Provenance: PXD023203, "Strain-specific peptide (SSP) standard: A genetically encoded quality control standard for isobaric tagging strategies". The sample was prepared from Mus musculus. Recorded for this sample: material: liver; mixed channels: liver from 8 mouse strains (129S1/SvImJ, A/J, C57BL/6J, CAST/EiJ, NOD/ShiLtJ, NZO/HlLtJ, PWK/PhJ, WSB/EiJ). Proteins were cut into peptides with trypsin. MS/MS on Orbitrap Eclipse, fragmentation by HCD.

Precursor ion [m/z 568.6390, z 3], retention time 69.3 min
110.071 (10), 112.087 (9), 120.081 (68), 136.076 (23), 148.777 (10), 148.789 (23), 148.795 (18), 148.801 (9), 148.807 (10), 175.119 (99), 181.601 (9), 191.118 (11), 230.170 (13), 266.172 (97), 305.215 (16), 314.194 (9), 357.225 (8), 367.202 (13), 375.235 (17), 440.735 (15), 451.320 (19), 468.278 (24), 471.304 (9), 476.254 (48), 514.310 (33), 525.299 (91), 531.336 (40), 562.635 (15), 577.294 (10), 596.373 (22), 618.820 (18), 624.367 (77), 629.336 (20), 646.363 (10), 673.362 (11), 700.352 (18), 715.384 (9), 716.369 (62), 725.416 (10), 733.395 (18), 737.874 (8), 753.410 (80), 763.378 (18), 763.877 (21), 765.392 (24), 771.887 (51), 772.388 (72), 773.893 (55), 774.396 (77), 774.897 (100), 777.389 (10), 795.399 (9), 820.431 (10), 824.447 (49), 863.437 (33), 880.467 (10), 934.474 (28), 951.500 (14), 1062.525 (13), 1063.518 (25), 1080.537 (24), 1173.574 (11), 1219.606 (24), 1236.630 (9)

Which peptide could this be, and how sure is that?
(+304.21)-YGVEAFSDSLRR - 99%

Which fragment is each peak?
- 112.087: imm(R-NH3)
- 120.081: imm(F)
- 136.076: imm(Y)
- 175.119: y1
- 266.172: y4^2
- 305.215: intact tag
- 314.194: y2-NH3
- 357.225: internal-SLR
- 367.202: y6^2
- 440.735: y7^2
- 468.278: b1
- 476.254: y8^2
- 514.310: y4-NH3
- 525.299: b2
- 531.336: y4
- 562.635: p-H2O^3
- 596.373: a3
- 618.820: y11^2
- 624.367: b3
- 629.336: y5-NH3
- 646.363: y5
- 715.384: y6-H2O
- 716.369: y6-NH3
- 725.416: a4
- 733.395: y6
- 753.410: b4
- 765.392: b11^2
- 824.447: b5
- 863.437: y7-NH3
- 880.467: y7
- 934.474: y8-NH3
- 951.500: y8
- 1062.525: y9-H2O
- 1063.518: y9-NH3
- 1080.537: y9
- 1173.574: b8
- 1219.606: y11-NH3
- 1236.630: y11

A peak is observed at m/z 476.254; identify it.
The annotation at m/z 476.254 is y8^2, which stands for the last 8 residues (AFSDSLRR), charge 2+.

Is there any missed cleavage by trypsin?
1 altogether: after R11.

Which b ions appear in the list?
b1, b2, b3, b4, b5, b8 and b11.

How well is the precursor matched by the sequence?
By calculation the m/z is 568.6394, which means an error of -0.7 ppm.